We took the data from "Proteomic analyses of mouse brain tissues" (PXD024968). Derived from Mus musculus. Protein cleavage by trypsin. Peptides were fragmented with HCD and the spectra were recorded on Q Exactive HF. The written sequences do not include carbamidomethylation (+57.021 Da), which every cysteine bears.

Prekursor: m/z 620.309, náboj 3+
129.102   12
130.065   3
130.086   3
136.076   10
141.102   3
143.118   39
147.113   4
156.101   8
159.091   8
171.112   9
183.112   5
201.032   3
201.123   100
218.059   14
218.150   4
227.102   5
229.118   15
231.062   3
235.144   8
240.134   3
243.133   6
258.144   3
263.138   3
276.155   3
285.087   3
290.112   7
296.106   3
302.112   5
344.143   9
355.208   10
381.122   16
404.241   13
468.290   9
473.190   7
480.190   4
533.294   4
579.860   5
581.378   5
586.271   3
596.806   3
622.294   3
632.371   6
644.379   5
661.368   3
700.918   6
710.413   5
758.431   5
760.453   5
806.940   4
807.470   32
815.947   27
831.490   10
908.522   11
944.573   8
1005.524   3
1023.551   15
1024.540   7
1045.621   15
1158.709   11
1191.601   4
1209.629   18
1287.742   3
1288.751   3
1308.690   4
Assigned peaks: 147.113: y1, 218.150: y2, 355.208: y3, 468.290: y4, 581.378: y5, 710.413: y6, 807.470: y7, 404.241: y7 2+, 908.522: y8, 1023.551: y9, 1209.629: y10, 1308.690: y11, 171.112: b2, 129.102: y1-H2O, 130.086: y1-NH3, 201.123: y2-NH3, 1005.524: y9-H2O, 1191.601: y10-H2O, 596.806: y10-NH3 2+, 143.118: a2, 218.059: int(GC), 227.102: int(PE), 235.144: int(YV-CO), 243.133: int(EI), 263.138: int(YV), 302.112: int(WD), 381.122: int(GCY), 480.190: int(GCYV), 661.368: int(PEILHA), 136.076: Imm-Y, 159.091: Imm-W
Potential peptides:
1. GIGCYVWDTPEILHAK, probability 99%
Modifications: only the fixed ones
Theoretical neutral mass: 1857.9084 Da
Share of listed intensity explained: 65%
Bond coverage: 12 of 15
Protein: Nebulin (Neb, A0A571BF58)
Species: Mus musculus
Neutral mass: 1857.905 Da
Order not fixed by the main ion series: G1-I2, G3-Y5
Likely also present: DIDDLELTLAKVEKEK [z=3] - 229.118: b2, 276.155: y2, 344.143: b3, 533.294: y4, 760.453: y6, 831.490: y7, 944.573: y8, 1045.621: y9, 1158.709: y10, 1287.742: y11